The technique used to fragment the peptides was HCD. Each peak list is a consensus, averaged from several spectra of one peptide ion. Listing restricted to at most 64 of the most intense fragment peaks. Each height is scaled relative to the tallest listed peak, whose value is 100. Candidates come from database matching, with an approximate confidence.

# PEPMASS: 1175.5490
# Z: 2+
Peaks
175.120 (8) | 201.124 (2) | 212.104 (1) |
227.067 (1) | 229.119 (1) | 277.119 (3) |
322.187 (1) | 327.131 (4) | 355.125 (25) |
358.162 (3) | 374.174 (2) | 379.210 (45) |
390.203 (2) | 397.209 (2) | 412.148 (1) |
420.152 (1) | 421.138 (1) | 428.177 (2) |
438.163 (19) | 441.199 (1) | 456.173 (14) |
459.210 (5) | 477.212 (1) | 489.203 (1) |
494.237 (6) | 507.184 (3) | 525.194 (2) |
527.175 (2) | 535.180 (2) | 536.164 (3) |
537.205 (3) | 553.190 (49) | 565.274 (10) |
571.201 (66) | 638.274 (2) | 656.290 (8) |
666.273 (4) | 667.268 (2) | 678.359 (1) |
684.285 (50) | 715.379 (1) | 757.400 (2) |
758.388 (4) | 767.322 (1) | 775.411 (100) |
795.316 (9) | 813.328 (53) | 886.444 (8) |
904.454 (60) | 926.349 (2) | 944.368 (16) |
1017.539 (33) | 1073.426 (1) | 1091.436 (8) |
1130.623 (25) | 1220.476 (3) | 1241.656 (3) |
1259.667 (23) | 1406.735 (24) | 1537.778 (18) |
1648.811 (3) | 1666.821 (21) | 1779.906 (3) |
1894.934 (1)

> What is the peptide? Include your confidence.
* Q[Gln->pyro-Glu]DQTDIEMFELLEPIADGFR: 0.99

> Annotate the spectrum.
775.411  y7
571.201  b5
904.454  y8
813.328  b7
684.285  b6
553.190  b5-H2O
379.210  y3
1017.539  y9
1130.623  y10
355.125  b3
1406.735  y12
1259.667  y11
1666.821  y14
438.163  b4-H2O
1537.778  y13
944.368  b8
456.173  b4
565.274  y5
795.316  b7-H2O
656.290  a6
1091.436  b9
886.444  y8-H2O
175.120  y1
494.237  y4
459.210  internal-TDIE
666.273  b6-H2O
758.388  y7-NH3
327.131  a3
1220.476  b10
1241.656  y11-H2O
1648.811  y14-H2O
358.162  internal-DIE
1779.906  y15
277.119  internal-FE
537.205  internal-EMFE
757.400  y7-H2O
374.174  internal-IEM
390.203  internal-FEL
428.177  a4
201.124  internal-DI-CO
667.268  b6-H2O iso1
397.209  internal-PIAD
227.067  b2
229.119  internal-DI
322.187  y2
678.359  y6
1894.934  y16
1073.426  b9-H2O
489.203  internal-DIEM
477.212  y4-NH3

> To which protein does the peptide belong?
Catalase-peroxidase (katG, P13029), residues 561 to 580.